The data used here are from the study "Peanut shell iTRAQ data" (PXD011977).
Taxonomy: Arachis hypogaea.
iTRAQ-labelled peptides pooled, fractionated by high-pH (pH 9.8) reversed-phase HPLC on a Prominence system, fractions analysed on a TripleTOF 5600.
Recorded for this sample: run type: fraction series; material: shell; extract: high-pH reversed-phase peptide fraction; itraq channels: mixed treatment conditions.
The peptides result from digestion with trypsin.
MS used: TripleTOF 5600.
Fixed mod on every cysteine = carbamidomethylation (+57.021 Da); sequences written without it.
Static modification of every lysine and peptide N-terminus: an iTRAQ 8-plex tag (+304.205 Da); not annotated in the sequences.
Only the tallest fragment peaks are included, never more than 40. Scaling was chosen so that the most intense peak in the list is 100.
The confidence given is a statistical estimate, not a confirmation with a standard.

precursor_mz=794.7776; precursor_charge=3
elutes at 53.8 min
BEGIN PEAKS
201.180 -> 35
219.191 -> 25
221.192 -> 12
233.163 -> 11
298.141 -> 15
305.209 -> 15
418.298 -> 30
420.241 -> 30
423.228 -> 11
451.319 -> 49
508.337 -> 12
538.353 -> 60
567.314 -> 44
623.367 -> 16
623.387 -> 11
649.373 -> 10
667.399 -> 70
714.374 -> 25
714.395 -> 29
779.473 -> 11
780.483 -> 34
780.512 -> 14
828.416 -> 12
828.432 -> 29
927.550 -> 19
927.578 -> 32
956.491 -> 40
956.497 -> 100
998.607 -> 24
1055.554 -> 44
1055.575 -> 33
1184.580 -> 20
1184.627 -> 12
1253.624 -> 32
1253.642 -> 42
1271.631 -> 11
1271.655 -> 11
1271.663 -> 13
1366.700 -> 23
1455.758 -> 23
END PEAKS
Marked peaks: 451.319 is y1, 538.353 is y2, 667.399 is y3, 780.483 is y4, 927.550 is y5, 998.607 is y6, 420.241 is b1, 567.314 is b2, 714.374 is b3, 828.416 is b4, 956.491 is b5, 1055.554 is b6, 1184.580 is b7, 1271.631 is b8, 1455.758 is b10, 649.373 is y3-H2O, 1253.624 is b8-H2O, 1366.700 is b9-H2O
Proposed sequence: DFFNQVESLAFLESK
Posterior probability: 0.99
Cleavages seen: 14 of 14
Neutral mass: 2381.311 Da
Residues the ladder does not order: none